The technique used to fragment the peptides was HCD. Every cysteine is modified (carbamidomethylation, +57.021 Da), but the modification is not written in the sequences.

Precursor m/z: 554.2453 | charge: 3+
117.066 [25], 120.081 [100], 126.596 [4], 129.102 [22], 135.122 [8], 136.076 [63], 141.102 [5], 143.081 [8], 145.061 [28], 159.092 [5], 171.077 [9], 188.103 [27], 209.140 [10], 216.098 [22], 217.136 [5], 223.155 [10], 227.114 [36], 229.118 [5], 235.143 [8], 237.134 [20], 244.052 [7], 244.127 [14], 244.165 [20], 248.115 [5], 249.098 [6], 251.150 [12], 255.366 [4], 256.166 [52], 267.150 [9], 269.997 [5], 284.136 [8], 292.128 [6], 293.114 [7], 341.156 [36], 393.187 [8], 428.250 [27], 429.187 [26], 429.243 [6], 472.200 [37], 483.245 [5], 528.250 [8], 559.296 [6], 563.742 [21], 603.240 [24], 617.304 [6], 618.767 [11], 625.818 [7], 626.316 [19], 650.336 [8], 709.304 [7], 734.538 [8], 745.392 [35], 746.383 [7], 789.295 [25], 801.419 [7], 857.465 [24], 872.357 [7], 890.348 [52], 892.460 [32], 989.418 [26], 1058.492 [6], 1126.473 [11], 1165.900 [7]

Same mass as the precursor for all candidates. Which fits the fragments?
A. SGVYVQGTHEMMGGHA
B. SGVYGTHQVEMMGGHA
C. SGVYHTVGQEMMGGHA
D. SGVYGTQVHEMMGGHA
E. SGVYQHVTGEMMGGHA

Best fit: E

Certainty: secure
Explained peaks: {"a2": 117.066, "imm. Y": 136.076, "b2": 145.061, "y2": 227.114, "b3": 244.127, "y3": 284.136, "y4": 341.156, "int YQH": 429.187, "y5": 472.200, "y11++": 563.742, "y6": 603.240, "y12-H2O++": 618.767, "y13++": 709.304, "y8": 789.295, "y9": 890.348, "y10": 989.418, "b10": 1058.492, "y11": 1126.473}